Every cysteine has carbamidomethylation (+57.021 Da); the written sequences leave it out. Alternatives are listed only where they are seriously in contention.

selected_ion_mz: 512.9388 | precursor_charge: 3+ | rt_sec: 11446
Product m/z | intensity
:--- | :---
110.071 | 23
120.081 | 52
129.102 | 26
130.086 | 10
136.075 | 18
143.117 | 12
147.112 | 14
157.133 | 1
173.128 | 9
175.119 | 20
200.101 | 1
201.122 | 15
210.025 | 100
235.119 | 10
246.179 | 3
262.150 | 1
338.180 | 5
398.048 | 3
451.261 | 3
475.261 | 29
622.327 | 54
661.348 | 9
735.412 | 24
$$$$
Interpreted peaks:
m/z 120.08: imm(F)
m/z 173.13: a_2
m/z 175.12: y_1
m/z 200.10: internal AQ
m/z 201.12: b_2
m/z 262.15: y_2
m/z 475.26: y_4
m/z 622.33: y_5
m/z 735.41: y_6
Top hit: LSDSSIAQIFNVSR
Confidence: 0.90
Modified residues: none
Chemical formula: C66H109N19O23
Monoisotopic mass: 1535.7944 Da
Bond coverage: 6 of 13

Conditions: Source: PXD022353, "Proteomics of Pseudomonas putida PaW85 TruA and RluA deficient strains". The sample comes from Pseudomonas putida KT2440. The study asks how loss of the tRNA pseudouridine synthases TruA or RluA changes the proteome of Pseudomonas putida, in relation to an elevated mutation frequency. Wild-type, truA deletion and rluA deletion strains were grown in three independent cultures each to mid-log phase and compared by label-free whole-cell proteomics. The sample: strain: PaW85 (KT2440 isogenic); material: whole cells; genotype: truA deletion; medium: M9 glucose + casamino acids; time: mid-log phase. The peptides result from digestion with trypsin. Acquisition was done on LTQ Orbitrap XL.